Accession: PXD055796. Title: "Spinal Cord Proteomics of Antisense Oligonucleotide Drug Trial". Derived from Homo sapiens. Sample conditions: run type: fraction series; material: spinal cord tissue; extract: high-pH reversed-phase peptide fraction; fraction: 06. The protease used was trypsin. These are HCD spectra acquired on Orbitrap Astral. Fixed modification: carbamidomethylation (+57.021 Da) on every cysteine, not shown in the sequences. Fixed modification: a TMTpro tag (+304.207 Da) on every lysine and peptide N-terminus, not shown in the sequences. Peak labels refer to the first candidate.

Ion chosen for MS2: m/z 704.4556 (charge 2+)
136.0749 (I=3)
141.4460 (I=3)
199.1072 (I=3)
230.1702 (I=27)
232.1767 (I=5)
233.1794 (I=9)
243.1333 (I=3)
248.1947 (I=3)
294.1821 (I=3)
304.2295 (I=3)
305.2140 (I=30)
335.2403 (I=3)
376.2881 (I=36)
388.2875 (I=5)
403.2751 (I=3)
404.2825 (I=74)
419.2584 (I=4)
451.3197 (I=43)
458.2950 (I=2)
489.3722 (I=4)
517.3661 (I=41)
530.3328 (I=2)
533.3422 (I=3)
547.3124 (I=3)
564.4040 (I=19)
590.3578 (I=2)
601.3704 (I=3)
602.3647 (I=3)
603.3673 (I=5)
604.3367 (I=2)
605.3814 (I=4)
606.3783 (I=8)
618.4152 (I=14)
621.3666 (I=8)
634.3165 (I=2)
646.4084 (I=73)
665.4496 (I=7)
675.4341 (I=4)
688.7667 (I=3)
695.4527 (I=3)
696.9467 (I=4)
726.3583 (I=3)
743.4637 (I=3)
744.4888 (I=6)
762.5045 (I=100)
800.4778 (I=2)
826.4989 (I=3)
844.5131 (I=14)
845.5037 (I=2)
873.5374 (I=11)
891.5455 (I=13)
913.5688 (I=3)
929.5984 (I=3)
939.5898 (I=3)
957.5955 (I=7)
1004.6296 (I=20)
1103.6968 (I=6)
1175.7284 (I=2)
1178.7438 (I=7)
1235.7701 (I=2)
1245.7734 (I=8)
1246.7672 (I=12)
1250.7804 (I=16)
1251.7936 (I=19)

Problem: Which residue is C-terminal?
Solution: Lysine, written K.

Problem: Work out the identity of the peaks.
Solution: y1 451.3197; y2 564.4040; y3 665.4496; y4 762.5045; y5 891.5455; y6 1004.6296; b1 404.2825; b2 517.3661; b3 646.4084; b4 743.4637; b5 844.5131; b6 957.5955; y4-H2O 744.4888; y5-H2O 873.5374; b5-H2O 826.4989; b6-H2O 939.5898; a1 376.2881; a2 489.3722; a3 618.4152; a6 929.5984; prec-H2O 2+ 695.4527; PT internal 199.1072; LE internal 243.1333; cleaved tag 305.2140

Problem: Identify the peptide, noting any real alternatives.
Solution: VLEPTLK [99%]